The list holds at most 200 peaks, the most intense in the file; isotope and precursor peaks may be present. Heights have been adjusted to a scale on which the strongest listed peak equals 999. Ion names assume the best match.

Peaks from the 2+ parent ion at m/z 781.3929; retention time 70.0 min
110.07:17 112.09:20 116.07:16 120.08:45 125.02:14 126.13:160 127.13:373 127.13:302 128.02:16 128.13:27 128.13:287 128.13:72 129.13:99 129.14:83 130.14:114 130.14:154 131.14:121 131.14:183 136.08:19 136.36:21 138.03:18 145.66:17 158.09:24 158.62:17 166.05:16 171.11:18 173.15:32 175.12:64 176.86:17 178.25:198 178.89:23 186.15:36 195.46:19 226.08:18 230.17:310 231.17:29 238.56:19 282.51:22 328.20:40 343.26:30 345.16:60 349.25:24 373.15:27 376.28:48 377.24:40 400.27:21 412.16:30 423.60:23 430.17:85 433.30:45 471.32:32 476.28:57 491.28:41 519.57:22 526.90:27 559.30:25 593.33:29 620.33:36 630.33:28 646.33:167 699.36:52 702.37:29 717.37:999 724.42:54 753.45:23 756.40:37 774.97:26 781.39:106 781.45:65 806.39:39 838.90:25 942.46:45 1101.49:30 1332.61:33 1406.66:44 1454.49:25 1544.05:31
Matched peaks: 376.28 [y1 +K[+229.1629]] | 433.30 [y2 +G] | 593.33 [y3 +C[+57.0215]] | 756.40 [y4 +Y] | 942.46 [y6 +GE] | 377.24 [b1 +[+229.1629]-F] | 491.28 [b2 +N] | 620.33 [b3 +E] | 806.39 [b5 +GE] | 349.25 [a1] | 781.39 [precursor++] | 120.08 [F immonium] | 136.08 [Y immonium] | 230.17 [cleaved tag] | 126.13 [tag reporter] | 127.13 [tag reporter] | 127.13 [tag reporter] | 128.13 [tag reporter] | 128.13 [tag reporter] | 128.13 [tag reporter] | 129.13 [tag reporter] | 129.14 [tag reporter] | 130.14 [tag reporter] | 130.14 [tag reporter] | 131.14 [tag reporter] | 131.14 [tag reporter] | 231.17 [cleaved tag M+1]
Top hit: [+229.1629]-FNEGEYC[+57.0215]GK[+229.1629]
Confidence: probable, 90%
Chemical formula: C63[13C]8H106N14[15N]2O21S
Calculated mass: 1560.7648 Da
Mass error: +4.1 ppm
Explained intensity: 51%
Bonds covered: 7 of 8
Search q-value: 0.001

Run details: The sample was obtained from Desulfitobacterium hafniense DCB-2. Conditions of this sample: strain: DCB-2; material: cells; extract: OFF-Gel peptide fraction; fraction: 02. Proteolysis was carried out with trypsin. Run on Orbitrap Fusion Lumos, fragmented with HCD.